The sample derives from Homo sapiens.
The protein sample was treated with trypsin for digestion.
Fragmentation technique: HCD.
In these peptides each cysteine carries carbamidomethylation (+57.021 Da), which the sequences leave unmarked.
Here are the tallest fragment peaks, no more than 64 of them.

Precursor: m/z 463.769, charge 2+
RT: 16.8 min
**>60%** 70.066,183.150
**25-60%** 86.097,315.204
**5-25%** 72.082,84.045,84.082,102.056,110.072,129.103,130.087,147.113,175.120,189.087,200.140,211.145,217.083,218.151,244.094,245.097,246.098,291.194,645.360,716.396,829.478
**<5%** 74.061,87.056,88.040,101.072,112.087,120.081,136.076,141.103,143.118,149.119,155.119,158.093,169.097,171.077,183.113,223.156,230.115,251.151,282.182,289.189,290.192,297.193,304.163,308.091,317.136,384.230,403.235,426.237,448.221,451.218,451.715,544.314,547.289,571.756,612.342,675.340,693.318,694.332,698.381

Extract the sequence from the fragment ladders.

The precursor at m/z 463.769, charge 2+, has a neutral mass of 925.523 Da.

y fragments, read from the C-terminus, starting with one water and one proton (19.018):
y1 147.113: +128.095 = K
y2 218.151: +71.038 = A
y3 315.204: +97.053 = P
y5 544.314: +229.110 = possibly Q + T
y6 645.360: +101.046 = T
y7 716.396: +71.036 = A
y8 829.478: +113.082 = L/I
Remainder from the last y ion to MH+: 97.05 = P

Reading the b ions from the N-terminus, with a proton (1.007) as the start:
b2 211.145: +210.138 = possibly L/I + P
b3 282.182: +71.037 = A
b(n) 612.342: +330.160 = a gap (residues unknown)
From the final b ion to the whole peptide (MH+ minus water): 296.18 = a gap (residues unknown)

Result: PLAT<gap 229.110>PAK, incomplete where a mass is shown. L stands for leucine or isoleucine, which have the same mass.

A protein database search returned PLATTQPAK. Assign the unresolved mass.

Gap 229.110 -> TQ (229.106)
Calculated mass 925.523 Da; observed 925.523 Da.

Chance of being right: 99%
Peak identities: {"147.113": "y1", "218.151": "y2", "315.204": "y3", "544.314": "y5", "645.360": "y6", "716.396": "y7", "829.478": "y8", "211.145": "b2", "282.182": "b3", "612.342": "b6", "129.103": "y1-18", "130.087": "y1-17", "200.140": "y2-18", "297.193": "y3-18", "426.237": "y4-17", "698.381": "y7-18", "183.150": "a2", "141.103": "internal PA-28", "169.097": "internal PA", "230.115": "internal TQ", "70.066": "Imm-P", "74.061": "Imm-T", "84.045": "Imm-Q-17", "84.082": "Imm-K-17", "86.097": "Imm-L/I", "101.072": "Imm-Q"}